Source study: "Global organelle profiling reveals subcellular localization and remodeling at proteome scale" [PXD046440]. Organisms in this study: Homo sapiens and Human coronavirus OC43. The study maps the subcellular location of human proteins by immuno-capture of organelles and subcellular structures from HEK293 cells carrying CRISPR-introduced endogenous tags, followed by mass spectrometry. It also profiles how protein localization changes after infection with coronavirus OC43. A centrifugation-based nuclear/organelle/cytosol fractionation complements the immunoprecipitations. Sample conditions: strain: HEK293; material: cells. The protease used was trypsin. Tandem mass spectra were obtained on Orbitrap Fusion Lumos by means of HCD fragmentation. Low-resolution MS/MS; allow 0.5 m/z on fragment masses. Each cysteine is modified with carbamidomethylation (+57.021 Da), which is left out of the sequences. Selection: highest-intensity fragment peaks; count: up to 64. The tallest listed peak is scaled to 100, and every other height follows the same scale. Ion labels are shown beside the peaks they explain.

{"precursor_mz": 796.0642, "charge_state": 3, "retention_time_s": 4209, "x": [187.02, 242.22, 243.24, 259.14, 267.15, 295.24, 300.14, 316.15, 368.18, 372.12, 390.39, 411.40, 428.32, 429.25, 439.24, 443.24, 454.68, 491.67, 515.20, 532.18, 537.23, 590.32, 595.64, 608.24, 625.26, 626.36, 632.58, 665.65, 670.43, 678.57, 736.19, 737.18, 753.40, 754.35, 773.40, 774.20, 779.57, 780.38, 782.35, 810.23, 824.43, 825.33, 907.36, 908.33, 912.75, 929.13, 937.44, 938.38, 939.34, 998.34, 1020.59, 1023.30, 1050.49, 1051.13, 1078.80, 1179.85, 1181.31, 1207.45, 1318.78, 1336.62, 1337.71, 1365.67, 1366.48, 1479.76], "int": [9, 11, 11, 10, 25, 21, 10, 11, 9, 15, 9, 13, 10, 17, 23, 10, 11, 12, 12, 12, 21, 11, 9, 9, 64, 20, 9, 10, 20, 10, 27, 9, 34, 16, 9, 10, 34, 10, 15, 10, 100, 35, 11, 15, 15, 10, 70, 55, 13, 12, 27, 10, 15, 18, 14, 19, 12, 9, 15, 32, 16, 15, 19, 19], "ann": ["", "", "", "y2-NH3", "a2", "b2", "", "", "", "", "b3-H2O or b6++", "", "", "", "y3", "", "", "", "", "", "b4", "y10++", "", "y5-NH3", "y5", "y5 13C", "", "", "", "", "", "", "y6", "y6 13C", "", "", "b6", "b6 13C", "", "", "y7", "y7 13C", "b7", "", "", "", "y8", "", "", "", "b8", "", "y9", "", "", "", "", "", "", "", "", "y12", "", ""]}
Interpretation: FFLEEIQLGEELLAQGEYEK picked at isotope +1
Assignment confidence: 70%
Alternative assignments: FFLEEIQ[Deamidated]LGEELLAQGEYEK - 15%
The extra dalton could be deamidation or an isotope peak.
Observed mass: 2385.171 Da (M+1 peak)